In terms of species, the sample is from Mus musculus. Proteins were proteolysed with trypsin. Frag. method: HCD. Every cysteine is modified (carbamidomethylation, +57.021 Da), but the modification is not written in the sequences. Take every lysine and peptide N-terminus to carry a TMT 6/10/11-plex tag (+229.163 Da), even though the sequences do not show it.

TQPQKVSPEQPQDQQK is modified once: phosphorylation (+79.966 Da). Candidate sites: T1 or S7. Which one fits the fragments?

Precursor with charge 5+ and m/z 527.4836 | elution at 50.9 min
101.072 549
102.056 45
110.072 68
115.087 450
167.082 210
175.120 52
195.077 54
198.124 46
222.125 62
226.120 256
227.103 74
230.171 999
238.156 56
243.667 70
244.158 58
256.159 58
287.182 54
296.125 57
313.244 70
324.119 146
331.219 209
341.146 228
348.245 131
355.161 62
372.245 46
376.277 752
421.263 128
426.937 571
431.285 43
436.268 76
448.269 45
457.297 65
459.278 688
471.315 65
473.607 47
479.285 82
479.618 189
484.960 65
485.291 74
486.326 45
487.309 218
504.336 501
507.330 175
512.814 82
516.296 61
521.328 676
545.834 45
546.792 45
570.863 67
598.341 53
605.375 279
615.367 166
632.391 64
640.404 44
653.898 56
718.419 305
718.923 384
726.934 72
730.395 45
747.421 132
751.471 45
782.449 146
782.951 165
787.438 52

The fragment evidence, b1 at 331.219, b2 at 459.278 and b5^2 at 521.328, agrees with S7 but not with T1. S7 carries the modification: TQPQKVS[+79.9663]PEQPQDQQK.

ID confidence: 99%
Interpreted peaks:
230.171	tag ion
376.277	y1
459.278	b2
521.328	b5^2
101.072	immonium Q
504.336	y2
718.923	b9-H3PO4^2 13C
718.419	b9-H3PO4^2
605.375	b7-H3PO4^2
226.120	internal-QP
341.146	internal-PQD
487.309	y2-NH3
331.219	b1
615.367	y3-NH3
782.951	b10-H3PO4^2 13C
782.449	b10-H3PO4^2
747.421	y4
512.814	b5-NH3^2
227.103	internal-PE
570.863	b6^2
632.391	y3
355.161	internal-PEQ
244.158	y2-NH3^2
653.898	b8-H3PO4^2
198.124	internal-QP-CO
730.395	y4-NH3
486.326	y2-H2O
102.056	immonium E
431.285	a2